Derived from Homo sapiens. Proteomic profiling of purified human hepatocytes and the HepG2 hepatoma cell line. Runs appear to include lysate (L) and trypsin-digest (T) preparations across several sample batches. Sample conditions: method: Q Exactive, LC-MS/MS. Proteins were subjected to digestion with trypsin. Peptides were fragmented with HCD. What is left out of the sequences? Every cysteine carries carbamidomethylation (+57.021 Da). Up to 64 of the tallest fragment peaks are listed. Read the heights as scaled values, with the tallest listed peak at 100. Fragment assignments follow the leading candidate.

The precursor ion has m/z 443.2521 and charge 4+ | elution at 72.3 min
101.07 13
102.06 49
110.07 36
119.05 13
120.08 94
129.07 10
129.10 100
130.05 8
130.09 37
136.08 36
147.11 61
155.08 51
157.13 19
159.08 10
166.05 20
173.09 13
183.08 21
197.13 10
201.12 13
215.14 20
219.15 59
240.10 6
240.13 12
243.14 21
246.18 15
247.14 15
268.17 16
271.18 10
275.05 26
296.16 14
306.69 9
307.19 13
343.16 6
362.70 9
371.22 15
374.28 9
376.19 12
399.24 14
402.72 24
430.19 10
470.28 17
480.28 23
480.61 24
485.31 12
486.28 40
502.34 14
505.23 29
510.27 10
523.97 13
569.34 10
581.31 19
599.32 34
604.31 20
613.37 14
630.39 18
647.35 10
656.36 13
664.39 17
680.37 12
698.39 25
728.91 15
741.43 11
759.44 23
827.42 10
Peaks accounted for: 147.11: y1, 246.18: y2, 374.28: y3, 502.34: y4, 630.39: y5, 759.44: y6, 664.39: y11²⁺, 728.91: y12²⁺, 486.28: y12³⁺, 523.97: y13³⁺, 129.10: y1-H2O, 130.09: y1-NH3, 485.31: y4-NH3, 613.37: y5-NH3, 307.19: y5-NH3²⁺, 741.43: y6-H2O, 371.22: y6-H2O²⁺, 183.08: b2-H2O, 296.16: b3-H2O, 102.06: a1, 173.09: a2, 399.24: internal-ELR, 470.28: internal-LREA, 101.07: immonium Q
Putative peptide: EAIELREAVEQQKVK
Posterior probability: 0.99
Mods: none
Elemental formula: C76H132N22O26
Error: +6.2 ppm
Share of listed intensity explained: 41%
Bonds covered: 9 of 14
From protein: Ribosome-binding protein 1 (RRBP1, Q9P2E9)
Protein positions: 1002-1016
Protein's organism: Homo sapiens
Neutral mass: 1768.979 Da
Residues whose order the peaks leave open: E1-A2, L5-V9